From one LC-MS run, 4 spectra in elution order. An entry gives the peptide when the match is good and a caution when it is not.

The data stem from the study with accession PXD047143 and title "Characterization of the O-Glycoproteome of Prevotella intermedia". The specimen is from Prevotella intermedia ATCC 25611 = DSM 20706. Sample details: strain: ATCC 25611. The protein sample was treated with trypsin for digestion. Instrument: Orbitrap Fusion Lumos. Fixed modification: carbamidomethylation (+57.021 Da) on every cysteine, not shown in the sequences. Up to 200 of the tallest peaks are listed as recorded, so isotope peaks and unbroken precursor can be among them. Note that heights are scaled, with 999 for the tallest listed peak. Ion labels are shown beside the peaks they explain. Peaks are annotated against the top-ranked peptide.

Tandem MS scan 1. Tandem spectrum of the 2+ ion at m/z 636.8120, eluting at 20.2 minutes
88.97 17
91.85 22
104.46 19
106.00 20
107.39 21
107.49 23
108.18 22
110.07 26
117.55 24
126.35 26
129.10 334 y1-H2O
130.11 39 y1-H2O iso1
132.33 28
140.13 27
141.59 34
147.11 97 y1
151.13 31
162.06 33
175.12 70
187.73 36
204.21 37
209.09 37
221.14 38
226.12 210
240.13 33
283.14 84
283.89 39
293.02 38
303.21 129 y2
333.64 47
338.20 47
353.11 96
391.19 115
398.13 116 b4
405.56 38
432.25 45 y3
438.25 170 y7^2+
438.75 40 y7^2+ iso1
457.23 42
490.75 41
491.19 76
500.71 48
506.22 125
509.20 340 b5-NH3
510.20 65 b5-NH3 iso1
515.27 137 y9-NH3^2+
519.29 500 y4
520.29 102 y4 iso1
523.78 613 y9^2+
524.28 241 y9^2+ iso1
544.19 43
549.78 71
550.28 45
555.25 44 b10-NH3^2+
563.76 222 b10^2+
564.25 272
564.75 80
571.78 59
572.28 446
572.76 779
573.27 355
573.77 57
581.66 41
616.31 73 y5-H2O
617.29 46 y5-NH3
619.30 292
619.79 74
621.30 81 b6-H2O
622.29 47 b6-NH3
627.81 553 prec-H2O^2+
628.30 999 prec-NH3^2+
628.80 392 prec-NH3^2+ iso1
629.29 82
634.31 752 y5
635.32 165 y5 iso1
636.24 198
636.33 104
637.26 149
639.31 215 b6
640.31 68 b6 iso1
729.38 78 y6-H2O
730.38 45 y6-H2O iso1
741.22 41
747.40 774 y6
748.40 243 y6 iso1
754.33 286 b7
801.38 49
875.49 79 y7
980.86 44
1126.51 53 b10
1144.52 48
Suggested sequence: EN[Ammonia-loss]GNKLDSERK
Posterior probability: 45%
Competing matches: ENGN[Ammonia-loss]KLDSERK [25%]; other [30%]
The peaks do not settle the modification site.
Observed mass: 1271.609 Da

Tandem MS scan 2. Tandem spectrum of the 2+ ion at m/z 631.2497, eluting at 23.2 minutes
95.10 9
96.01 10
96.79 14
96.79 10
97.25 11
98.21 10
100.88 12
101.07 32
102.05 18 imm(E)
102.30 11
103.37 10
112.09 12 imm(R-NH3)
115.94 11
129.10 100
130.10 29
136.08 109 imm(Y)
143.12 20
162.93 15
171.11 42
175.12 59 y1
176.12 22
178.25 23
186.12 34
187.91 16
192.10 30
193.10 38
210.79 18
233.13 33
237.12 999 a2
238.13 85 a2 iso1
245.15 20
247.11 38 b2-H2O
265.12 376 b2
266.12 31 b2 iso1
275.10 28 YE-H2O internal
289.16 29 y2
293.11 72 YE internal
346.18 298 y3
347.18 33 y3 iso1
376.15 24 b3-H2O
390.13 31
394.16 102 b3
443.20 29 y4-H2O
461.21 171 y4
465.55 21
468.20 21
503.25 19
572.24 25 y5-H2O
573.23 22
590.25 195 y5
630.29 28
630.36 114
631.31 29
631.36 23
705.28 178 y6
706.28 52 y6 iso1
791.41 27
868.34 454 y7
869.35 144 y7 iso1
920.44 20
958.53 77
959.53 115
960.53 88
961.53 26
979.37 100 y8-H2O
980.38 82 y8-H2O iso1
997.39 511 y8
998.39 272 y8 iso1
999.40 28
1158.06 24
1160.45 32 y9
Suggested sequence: TYEYDEN[Deamidated]GNR
Posterior probability: 99%
Competing matches: nothing close
PTMs: deamidation on N7
Observed mass: 1260.485 Da
Residues whose order the peaks leave open: none

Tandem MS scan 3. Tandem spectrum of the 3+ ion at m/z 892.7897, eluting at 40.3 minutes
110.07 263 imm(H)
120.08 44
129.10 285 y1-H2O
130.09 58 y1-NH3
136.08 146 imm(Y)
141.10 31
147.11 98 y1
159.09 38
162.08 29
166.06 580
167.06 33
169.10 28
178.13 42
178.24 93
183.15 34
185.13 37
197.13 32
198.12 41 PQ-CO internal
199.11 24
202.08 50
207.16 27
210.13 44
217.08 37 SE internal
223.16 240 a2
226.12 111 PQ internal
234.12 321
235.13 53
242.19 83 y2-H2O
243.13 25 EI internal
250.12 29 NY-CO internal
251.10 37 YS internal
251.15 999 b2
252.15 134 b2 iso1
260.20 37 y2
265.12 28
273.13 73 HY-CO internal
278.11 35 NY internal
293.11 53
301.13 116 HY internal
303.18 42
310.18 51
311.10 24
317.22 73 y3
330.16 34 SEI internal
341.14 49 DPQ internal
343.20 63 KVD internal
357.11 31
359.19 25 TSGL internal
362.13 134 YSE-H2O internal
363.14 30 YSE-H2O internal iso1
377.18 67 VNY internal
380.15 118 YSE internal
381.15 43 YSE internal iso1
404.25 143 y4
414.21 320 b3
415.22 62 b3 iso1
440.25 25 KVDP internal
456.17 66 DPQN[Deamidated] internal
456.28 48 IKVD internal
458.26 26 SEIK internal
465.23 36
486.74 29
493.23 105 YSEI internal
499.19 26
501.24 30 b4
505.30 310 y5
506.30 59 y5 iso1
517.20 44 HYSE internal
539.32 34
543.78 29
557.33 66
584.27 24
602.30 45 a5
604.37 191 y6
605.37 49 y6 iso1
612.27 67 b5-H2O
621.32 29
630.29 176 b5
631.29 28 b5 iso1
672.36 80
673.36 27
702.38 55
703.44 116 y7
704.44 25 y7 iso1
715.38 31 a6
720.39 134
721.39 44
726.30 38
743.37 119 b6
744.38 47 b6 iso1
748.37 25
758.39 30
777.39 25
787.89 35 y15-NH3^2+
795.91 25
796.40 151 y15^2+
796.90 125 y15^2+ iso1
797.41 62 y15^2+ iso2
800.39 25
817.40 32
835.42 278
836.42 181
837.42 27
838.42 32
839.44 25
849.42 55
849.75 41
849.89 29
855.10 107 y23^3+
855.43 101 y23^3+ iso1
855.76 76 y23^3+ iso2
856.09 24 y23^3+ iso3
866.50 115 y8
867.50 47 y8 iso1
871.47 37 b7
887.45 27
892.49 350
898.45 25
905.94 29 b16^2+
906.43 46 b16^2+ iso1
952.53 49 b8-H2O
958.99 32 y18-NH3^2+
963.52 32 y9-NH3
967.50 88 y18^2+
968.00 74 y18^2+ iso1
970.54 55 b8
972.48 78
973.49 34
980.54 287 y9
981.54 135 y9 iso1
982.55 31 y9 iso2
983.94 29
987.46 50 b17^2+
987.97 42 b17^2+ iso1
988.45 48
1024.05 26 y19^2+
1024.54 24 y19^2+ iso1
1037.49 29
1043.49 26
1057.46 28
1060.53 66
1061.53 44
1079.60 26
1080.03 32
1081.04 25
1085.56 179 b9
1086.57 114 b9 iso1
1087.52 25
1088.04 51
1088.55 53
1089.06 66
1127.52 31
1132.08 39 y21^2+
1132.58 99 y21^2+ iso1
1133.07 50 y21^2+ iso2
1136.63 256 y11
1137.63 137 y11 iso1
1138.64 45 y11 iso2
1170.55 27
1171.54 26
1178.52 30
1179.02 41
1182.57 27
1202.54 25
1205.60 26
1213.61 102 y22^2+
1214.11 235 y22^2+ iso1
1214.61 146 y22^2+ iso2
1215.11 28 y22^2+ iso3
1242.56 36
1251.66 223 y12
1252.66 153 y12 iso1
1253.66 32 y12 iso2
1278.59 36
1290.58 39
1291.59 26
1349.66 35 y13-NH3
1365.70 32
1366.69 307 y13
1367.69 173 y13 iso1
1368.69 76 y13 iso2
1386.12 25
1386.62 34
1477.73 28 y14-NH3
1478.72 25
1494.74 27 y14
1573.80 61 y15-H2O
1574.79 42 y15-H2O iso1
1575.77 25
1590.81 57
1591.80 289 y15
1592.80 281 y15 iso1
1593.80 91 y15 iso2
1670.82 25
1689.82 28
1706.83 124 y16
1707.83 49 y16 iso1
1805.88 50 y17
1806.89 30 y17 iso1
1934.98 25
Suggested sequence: IHYSEIKVDPQN[Deamidated]DGVNYVVTSGLK
Posterior probability: 90%
Competing matches: IHYSEIKVDPQ[Deamidated]NDGVNYVVTSGLK [5%]
The peaks do not settle the modification site.
PTMs: deamidation on N12
Observed mass: 2675.347 Da
Residues whose order the peaks leave open: G14-V15

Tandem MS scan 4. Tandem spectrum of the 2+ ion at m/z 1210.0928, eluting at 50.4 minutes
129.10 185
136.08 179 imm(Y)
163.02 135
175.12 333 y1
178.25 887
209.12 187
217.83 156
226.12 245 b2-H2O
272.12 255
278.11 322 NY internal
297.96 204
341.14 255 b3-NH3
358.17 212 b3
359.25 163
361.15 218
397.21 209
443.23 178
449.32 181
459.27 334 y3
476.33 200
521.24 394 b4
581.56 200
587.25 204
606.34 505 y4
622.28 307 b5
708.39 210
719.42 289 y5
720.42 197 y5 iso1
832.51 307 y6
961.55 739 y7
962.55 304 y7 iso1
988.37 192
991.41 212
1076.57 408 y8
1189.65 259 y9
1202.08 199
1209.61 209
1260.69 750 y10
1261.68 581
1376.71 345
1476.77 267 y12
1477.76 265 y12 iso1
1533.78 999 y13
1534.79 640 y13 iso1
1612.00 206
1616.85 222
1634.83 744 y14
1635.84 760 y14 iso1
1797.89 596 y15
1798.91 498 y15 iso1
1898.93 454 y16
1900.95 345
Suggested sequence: DKNYTYTGTDAIDEIIFQK[Formyl]R
Posterior probability: 90%
Competing matches: nothing close
PTMs: formylation on K19
Observed mass: 2418.171 Da
Residues whose order the peaks leave open: D1-N3, T9-D10, Q18-K19